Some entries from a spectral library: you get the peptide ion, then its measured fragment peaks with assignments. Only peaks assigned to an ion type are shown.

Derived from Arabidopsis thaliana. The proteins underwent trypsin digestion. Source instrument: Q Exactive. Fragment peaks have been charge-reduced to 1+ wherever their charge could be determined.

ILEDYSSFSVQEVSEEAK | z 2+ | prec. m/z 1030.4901
199.1790 244 a2
227.1736 444 b2
358.1580 92 LED internal
471.2417 175 b4
476.2310 81 y4
521.2226 114 LEDY internal
563.2620 513 y5
662.3315 109 y6
902.4102 78 y8-NH3
919.4329 129 y8
1018.4995 196 y9
1105.5303 999 y10
1252.5985 410 y11
1339.6215 260 y12
1426.6595 828 y13
Confidence: 0.99

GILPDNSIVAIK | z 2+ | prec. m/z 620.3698
129.1014 39 y1-H2O
143.1170 116 a2
147.1121 46 y1
171.1120 205 b2
185.0917 14 PD-CO internal
213.0857 29 PD internal
260.1962 13 y2
284.1950 25 b3
331.2318 16 y3
430.2991 20 y4
527.2458 39 PDNSI internal
626.3102 21 PDNSIV internal
697.3467 47 b7
744.4605 37 y7
810.4285 19 b8
859.4855 112 y8
956.5359 999 y9
1069.6173 109 y10
Confidence: 0.85
Could also be: GLLPDNSIVAIK, 0.15

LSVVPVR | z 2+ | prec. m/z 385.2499
159.1118 34 SV-CO internal
169.1324 34 VP-CO internal
171.1480 60 VV-CO internal
173.1274 173 a2
175.1178 153 y1
183.1117 31 b2-H2O
187.1062 38 SV internal
197.1272 43 VP internal
199.1427 32 VV internal
201.1221 137 b2
282.1795 175 b3-H2O
300.1902 35 b3
354.2111 209 y3-NH3
371.2379 733 y3
453.2793 27 y4-NH3
470.3057 547 y4
569.3734 819 y5
638.3928 58 y6-H2O
656.4044 999 y6
Confidence: 0.99

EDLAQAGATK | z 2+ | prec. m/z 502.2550
129.1012 99 y1-H2O
130.0852 53 y1-NH3
147.1111 118 y1
200.1017 59 AGA internal
227.0647 245 b2-H2O
245.0747 330 b2
248.1588 185 y2
340.1464 228 b3-H2O
376.2159 177 y4
447.2531 964 y5
558.2844 142 y6-NH3
575.3094 610 y6
646.3477 999 y7
759.4274 108 y8
Confidence: 0.99